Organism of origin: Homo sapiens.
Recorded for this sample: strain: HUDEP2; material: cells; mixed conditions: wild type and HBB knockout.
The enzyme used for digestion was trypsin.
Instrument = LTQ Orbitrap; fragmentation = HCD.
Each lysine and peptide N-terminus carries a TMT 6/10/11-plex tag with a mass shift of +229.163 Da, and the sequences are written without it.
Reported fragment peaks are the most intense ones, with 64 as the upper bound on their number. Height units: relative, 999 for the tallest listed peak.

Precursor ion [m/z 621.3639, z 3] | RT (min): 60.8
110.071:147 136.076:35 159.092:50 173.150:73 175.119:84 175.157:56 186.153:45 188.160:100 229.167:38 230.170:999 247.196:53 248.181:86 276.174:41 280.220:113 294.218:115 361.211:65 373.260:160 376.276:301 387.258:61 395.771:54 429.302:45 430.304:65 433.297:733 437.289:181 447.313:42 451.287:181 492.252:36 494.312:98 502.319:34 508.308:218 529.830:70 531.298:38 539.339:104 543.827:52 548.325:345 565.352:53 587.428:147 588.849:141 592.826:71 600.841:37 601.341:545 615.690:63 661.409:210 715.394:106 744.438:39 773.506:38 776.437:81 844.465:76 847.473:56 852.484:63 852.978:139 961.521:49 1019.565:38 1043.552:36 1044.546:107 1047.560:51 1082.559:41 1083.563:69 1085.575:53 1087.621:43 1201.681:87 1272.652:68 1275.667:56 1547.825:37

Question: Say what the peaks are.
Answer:
y1: 376.28
y2: 433.30
y3: 548.33
y4: 661.41
y5: 776.44
y6: 847.47
y7: 961.52
b1: 587.43
b1^2: 294.22
b2: 773.51
b2^2: 387.26
b3^2: 451.29
b4^2: 508.31
b5^2: 543.83
b6: 1201.68
b6^2: 601.34
b8^2: 715.39
y3-NH3: 531.30
b6-NH3^2: 592.83
prec-NH3^3: 615.69
imm(W): 159.09
tag ion: 230.17

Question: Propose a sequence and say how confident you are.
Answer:
- KWQNADLN(deam)GK - 0.99

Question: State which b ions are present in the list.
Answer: b1, b2, b3, b4, b5, b6 and b8.